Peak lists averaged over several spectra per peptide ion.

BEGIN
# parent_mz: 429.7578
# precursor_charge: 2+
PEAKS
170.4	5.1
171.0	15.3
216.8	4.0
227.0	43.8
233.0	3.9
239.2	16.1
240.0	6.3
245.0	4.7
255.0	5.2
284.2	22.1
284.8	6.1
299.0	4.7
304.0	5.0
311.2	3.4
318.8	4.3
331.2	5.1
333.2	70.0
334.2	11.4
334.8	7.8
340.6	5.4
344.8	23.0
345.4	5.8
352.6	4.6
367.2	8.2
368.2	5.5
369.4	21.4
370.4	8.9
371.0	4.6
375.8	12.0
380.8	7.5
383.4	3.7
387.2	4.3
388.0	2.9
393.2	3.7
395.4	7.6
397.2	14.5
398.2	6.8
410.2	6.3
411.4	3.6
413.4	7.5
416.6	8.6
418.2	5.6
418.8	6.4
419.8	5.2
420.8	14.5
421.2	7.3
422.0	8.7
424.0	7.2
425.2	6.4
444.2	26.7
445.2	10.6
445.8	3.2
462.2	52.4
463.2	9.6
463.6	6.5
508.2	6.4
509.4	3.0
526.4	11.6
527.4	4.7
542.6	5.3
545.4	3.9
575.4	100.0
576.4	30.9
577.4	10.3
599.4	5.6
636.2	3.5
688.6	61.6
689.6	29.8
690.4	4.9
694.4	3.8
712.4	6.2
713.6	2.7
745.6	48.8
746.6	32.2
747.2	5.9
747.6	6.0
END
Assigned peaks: y2 +WK = 333.2 | y3 +E = 462.2 | y4 +I = 575.4 | y5 +L = 688.6 | y5(2+) = 344.8 | y6 +G = 745.6 | b2 +LG = 171.0 | b3 +L = 284.2 | b4 +I = 397.2 | b5 +E = 526.4 | b6 +W = 712.4 | y3-H2O = 444.2 | b6-H2O = 694.4 | p-H2O(2+) = 420.8 | y3-H2O+i = 445.2 | y3+i = 463.2 | b5+i = 527.4 | y4+i = 576.4 | y5+i = 689.6 | b6+i = 713.6
Potential peptides: {"LGLIEWK": "99%"}
Mods: none
Theoretical neutral mass: 857.5011 Da
Explained intensity: 57%
Backbone bonds with an ion: 6 of 6
Order not fixed by the main ion series: none

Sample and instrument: Biological source: Danio rerio. The fragments were produced by CID. Fragment m/z values are accurate only to about 0.5.